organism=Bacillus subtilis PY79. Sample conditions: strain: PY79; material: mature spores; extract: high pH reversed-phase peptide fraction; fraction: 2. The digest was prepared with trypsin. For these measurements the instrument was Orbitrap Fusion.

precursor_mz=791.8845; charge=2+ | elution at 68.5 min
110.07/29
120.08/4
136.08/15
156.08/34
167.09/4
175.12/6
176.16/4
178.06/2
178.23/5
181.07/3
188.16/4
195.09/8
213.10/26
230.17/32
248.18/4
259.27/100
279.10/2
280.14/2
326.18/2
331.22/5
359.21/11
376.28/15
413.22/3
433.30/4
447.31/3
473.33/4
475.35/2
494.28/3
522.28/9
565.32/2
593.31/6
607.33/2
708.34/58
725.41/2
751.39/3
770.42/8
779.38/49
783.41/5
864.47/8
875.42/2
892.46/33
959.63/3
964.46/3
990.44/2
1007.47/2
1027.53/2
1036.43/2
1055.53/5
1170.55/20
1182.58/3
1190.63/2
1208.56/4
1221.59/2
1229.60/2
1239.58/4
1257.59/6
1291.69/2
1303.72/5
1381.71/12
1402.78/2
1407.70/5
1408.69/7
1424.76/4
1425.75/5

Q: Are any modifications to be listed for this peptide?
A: Affirmative: a TMT 6/10/11-plex tag on the N-terminus.

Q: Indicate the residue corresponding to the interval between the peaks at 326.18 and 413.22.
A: The distance between the peaks is 87.04, which fits the residue mass of serine (S), 87.03.

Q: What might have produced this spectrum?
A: (tmt)-EYADALYDSLGH
Probability: 0.99
Lower-ranked matches: none found

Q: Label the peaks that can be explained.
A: b4 (708.34), b5 (779.38), y1 (156.08), b6 (892.46), tag ion (230.17), immonium H (110.07), y2 (213.10), b8 (1170.55), immonium Y (136.08), b1 (359.21), b2 (522.28), y2-H2O (195.09), a6 (864.47), b9 (1257.59), b3 (593.31), b7 (1055.53), a1 (331.22), b9-H2O (1239.58), a5 (751.39), a2 (494.28), y4 (413.22), internal YD (279.10), a7 (1027.53), y3 (326.18), a9 (1229.60), a3 (565.32)

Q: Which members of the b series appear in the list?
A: b1, b2, b3, b4, b5, b6, b7, b8 and b9.